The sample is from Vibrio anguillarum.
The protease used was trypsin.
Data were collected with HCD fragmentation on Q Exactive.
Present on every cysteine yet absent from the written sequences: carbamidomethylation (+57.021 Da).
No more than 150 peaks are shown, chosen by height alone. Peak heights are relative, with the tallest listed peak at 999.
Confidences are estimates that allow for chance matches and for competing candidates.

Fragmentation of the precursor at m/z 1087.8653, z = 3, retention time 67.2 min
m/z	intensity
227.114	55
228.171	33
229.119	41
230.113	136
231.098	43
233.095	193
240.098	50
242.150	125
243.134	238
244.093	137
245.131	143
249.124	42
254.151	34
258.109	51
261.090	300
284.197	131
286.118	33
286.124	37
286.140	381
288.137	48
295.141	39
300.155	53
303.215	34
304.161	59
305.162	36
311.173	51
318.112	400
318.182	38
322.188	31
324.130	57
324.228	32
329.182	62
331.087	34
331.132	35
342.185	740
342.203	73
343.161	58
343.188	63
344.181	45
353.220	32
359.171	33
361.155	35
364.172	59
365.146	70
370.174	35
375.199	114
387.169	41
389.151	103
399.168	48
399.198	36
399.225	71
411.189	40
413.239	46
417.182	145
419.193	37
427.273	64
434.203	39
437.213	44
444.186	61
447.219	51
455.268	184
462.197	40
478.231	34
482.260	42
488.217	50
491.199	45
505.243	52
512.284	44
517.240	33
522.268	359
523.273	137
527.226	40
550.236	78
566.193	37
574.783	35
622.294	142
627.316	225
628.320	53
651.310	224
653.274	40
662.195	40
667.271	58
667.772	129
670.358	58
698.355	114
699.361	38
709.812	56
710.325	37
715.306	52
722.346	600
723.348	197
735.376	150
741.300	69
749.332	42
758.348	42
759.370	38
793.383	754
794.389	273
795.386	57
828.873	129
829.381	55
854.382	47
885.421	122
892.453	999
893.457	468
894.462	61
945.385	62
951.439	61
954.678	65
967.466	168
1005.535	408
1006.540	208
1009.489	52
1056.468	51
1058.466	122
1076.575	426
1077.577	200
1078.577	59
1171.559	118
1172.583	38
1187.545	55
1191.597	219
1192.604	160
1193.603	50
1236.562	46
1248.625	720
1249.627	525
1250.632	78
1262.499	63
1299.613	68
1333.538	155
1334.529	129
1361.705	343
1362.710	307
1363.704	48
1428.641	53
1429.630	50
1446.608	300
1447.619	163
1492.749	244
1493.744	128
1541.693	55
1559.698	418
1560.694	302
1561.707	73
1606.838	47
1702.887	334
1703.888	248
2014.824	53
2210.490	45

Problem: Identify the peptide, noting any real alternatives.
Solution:
1) MEGAGFTMGGADHAIIPIMLGDAIVAAEFAER, 0.99

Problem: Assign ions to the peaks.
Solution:
892.45	y8
793.38	y7
342.19	int PIM
1248.63	y12
722.35	y6
1249.63	y12 13C
893.46	y8 13C
1076.58	y10
1559.70	b16
1005.54	y9
318.11	b3
286.14	int LGD
522.27	y4
1361.71	y13
1702.89	y16
1362.71	y13 13C
1560.69	b16 13C
261.09	b2
1446.61	b15
794.39	y7 13C
1703.89	y16 13C
1492.75	y14
627.32	int PIMLGD
651.31	y5
1191.60	y11
1006.54	y9 13C
1077.58	y10 13C
723.35	y6 13C
233.10	a2
455.27	int IPIM
1447.62	b15 13C
1192.60	y11 13C
1333.54	b14
417.18	int MLGD
245.13	int IM
244.09	int GAD
523.27	y4 13C
284.20	int AIV
828.87	b17++
1493.74	y14 13C
242.15	int VAA
885.42	b18++
375.20	y3
389.15	b4
1250.63	y12 13C2
1561.71	b16 13C2
399.23	int DAIV
343.19	int PIM 13C
1262.50	b13
894.46	y8 13C2
1078.58	y10 13C2
304.16	y2
667.27	b14++
324.13	int ADH
795.39	y7 13C2
829.38	b17++ 13C
1541.69	b16-H2O
628.32	int PIMLGD 13C
300.16	int DAI
505.24	y4-NH3
258.11	int EGA
1193.60	y11 13C2
240.10	int EGA-H2O
1363.70	y13 13C2
437.21	int DHAI
249.12	int FT
419.19	int AAEF
361.16	a4
324.23	int IIP
322.19	int HAI

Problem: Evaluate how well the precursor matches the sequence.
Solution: That is an error of +2.2 ppm, since the calculated m/z is 1087.8629.

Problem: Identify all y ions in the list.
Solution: y2, y3, y4, y5, y6, y7, y8, y9, y10, y11, y12, y13, y14 and y16.